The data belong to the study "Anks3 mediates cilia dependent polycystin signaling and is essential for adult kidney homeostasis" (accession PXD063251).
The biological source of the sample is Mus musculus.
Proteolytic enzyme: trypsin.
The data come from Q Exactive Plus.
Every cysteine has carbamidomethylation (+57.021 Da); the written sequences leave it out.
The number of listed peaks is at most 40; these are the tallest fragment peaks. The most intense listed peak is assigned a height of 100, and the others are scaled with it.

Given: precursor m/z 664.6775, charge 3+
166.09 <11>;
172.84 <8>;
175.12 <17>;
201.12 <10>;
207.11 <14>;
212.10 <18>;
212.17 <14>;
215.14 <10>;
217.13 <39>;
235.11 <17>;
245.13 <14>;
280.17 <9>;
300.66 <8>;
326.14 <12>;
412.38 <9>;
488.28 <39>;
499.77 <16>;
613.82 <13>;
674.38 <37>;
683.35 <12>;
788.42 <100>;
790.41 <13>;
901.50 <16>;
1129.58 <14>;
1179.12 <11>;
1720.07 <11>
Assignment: FSSSLPFPNNLNSVLAER
Assignment confidence: probable
Modifications: none | Elemental formula: C89H138N24O28 | Theoretical neutral mass: 1991.0112 Da | Precursor mass error: -0.3 ppm | Intensity explained: 79% | Source protein: Inhibitor of nuclear factor kappa-B kinase subunit beta (Ikbkb, O88351) | Location: 255-272 | Species: Mus musculus | Order taken from the database: F1-S2, S3-F7, S13-V14, L15-E17
Identified fragments:
166.09 <11> ?;
172.84 <8> ?;
175.12 <17> y1;
201.12 <10> int. SL;
207.11 <14> a2;
212.10 <18> int. PN;
212.17 <14> ?;
215.14 <10> ?;
217.13 <39> int. PF-CO;
235.11 <17> b2;
245.13 <14> int. PF;
280.17 <9> ?;
300.66 <8> ?;
326.14 <12> int. PNN;
412.38 <9> ?;
488.28 <39> y4;
499.77 <16> y9-NH3++;
613.82 <13> y11++;
674.38 <37> y6;
683.35 <12> int. PFPNNL;
788.42 <100> y7;
790.41 <13> ?;
901.50 <16> y8;
1129.58 <14> y10;
1179.12 <11> ?;
1720.07 <11> ?